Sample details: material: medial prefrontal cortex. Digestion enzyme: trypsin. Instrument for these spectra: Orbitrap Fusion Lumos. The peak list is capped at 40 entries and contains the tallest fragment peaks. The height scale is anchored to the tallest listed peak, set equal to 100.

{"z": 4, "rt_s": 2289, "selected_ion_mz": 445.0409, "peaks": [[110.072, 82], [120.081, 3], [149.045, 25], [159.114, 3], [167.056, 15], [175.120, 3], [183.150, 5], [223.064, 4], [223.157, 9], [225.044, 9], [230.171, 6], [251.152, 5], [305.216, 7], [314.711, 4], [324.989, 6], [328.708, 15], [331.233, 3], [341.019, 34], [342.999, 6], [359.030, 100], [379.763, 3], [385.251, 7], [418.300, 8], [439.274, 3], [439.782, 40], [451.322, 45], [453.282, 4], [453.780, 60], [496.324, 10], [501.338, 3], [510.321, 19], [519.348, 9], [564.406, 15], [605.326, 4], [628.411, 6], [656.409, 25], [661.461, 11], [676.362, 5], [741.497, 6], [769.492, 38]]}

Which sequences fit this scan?
(tmtpro)-LTHLHLPPLK(tmtpro)
Match confidence: near certain

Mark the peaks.
imm(H) 110.072; b5 2+ 453.780; y1 451.322; b4 769.492; b3 656.409; b6 2+ 510.321; b3 2+ 328.708; y2 564.406; y3 661.461; b2 519.348; int. HL-CO 223.157; b1 418.300; b4 2+ 385.251; cleaved tag 305.216; a3 628.411; a4 741.497; int. HL 251.152; b2-H2O 501.338; y3 2+ 331.233; y4 2+ 379.763

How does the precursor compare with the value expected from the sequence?
We calculate m/z 445.0391, so the error is +4.2 ppm.

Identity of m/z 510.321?
That's b6 2+ at m/z 510.321, in other words the first 6 residues (LTHLHL), charge 2+.

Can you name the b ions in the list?
b1, b2, b3, b4, b5 and b6.